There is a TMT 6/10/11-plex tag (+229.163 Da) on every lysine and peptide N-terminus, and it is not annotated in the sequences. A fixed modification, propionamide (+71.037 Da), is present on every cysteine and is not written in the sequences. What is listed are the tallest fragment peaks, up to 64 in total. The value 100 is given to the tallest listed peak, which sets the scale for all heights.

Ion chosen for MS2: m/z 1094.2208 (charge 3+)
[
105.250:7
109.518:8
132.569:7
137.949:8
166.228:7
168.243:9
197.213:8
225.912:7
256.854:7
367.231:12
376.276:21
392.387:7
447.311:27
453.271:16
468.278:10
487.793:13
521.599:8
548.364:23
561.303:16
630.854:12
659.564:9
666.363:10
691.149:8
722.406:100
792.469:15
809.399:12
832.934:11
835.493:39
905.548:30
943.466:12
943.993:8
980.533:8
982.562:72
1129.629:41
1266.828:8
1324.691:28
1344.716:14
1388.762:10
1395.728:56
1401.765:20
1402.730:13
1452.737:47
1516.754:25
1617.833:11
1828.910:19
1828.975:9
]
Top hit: HTGPGILSM[Oxidation]ANAGPNTN[Deamidated]GSQFFICTAK
Certainty: fairly confident, 90%
Next best: nothing close
Modifications: oxidation on M9 and deamidation on N17; Chemical formula: C137[13C]8H228N36[15N]2O44S2; Theoretical neutral mass: 3279.6422 Da; Explained intensity: 78%; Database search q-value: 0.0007; Protein: Peptidyl-prolyl cis-trans isomerase A (Ppia, P17742); Order taken from the database: G3-I6, S8-N11, P14-N15, S19-Q20
What each peak is:
- 367.231: b1
- 376.276: y1
- 447.311: y2
- 453.271: b7 2+
- 468.278: b2
- 487.793: b8-H2O 2+
- 548.364: y3
- 561.303: b9-H2O 2+
- 722.406: y4
- 792.469: b6
- 809.399: y12 2+
- 835.493: y5
- 905.548: b7
- 943.466: y15 2+
- 982.562: y6
- 1129.629: y7
- 1324.691: b11
- 1344.716: y9
- 1395.728: b12
- 1401.765: y10
- 1452.737: b13
- 1516.754: y11
- 1617.833: y12
- 1828.910: y14

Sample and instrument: Biological source: Mus musculus. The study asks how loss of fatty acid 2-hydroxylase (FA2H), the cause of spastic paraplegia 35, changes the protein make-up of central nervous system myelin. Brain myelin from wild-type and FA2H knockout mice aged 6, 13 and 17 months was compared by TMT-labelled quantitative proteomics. Sample conditions: material: brain myelin; mixed conditions: wild type and FA2H knockout at 6, 13 and 17 months. The peptides result from digestion with trypsin. The instrument in this experiment was LTQ Orbitrap Velos. Where isotope peaks gave a fragment's charge, it was converted to its singly charged m/z.